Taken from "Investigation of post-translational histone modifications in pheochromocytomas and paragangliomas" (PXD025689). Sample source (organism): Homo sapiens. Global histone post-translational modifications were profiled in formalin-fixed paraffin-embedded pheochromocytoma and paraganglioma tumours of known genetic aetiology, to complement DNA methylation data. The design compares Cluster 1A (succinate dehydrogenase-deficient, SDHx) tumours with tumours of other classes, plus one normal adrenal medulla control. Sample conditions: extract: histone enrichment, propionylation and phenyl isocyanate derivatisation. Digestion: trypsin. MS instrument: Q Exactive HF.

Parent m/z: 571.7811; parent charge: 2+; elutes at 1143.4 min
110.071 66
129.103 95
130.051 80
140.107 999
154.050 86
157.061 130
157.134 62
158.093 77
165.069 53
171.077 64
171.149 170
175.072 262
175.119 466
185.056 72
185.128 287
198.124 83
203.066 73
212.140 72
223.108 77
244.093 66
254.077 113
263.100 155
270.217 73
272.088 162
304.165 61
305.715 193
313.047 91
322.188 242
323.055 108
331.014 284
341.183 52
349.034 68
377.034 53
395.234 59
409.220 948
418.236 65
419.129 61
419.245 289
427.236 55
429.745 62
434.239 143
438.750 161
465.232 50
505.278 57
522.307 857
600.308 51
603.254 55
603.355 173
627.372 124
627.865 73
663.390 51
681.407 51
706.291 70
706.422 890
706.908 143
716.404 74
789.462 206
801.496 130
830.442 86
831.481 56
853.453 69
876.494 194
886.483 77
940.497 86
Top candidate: DSSM[+15.9949]K[+56.0262]LSFR (confidence 0.90)
Molecular formula: C48H79N13O17S
Precursor mass error: +3.4 ppm
Share of listed intensity explained: 47%
Protein's organism: Homo sapiens
Precursor neutral mass: 1141.548 Da
Assignments: 158.093 y(1)-NH3 | 175.072 a(2) | 175.119 y(1) | 185.056 b(2)-H2O | 203.066 b(2) | 272.088 b(3)-H2O | 322.188 y(2) | 395.234 y(6)-CH4SO++ | 409.220 y(3) | 418.236 y(6)-H2O++ | 419.129 b(4)-H2O | 427.236 y(6)++ | 505.278 y(4)-NH3 | 522.307 y(4) | 603.254 b(5)-H2O | 706.422 y(5) | 789.462 y(6)-CH4SO | 853.453 y(6) | 876.494 y(7)-CH4SO | 940.497 y(7)